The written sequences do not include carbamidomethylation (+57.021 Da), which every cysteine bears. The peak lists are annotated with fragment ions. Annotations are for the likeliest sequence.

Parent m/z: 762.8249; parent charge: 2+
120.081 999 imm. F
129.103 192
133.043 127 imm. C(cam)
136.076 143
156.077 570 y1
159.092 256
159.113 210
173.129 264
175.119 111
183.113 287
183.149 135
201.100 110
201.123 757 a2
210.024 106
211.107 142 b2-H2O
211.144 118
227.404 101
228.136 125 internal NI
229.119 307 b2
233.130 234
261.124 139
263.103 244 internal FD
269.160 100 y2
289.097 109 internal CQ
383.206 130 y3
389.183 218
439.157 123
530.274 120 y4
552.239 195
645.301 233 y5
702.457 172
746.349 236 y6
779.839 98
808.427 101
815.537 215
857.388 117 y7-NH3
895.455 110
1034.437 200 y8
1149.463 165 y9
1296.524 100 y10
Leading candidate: EVFDCQTDFNIH
Match confidence: 0.99
Elemental formula: C66H93N17O23S
Error: +0.1 ppm
Intensity explained: 57%
Species: Escherichia coli
Observed mass: 1523.635 Da
Termini: one end was not made by the enzyme

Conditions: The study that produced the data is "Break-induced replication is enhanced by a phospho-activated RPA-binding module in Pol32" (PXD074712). Species listed for the study: Escherichia coli and Saccharomyces cerevisiae. Trx-Pol32 RBM kinase reactions were reduced with TCEP, alkylated with iodoacetamide, desalted, digested with trypsin, cleaned up on C18, with optional TiO2 phosphopeptide enrichment. nanoLC on PepMap Neo C18, Orbitrap Exploris 480 with FAIMS, DDA HCD. Conditions of this sample: material: recombinant Trx-Pol32 RBM (aa 248-264) fusion protein expressed in E. coli; treatment: in vitro kinase reaction with TAP-tagged Cdc5. Peptides were generated by digestion with trypsin. Instrument: Orbitrap Exploris 480, HCD.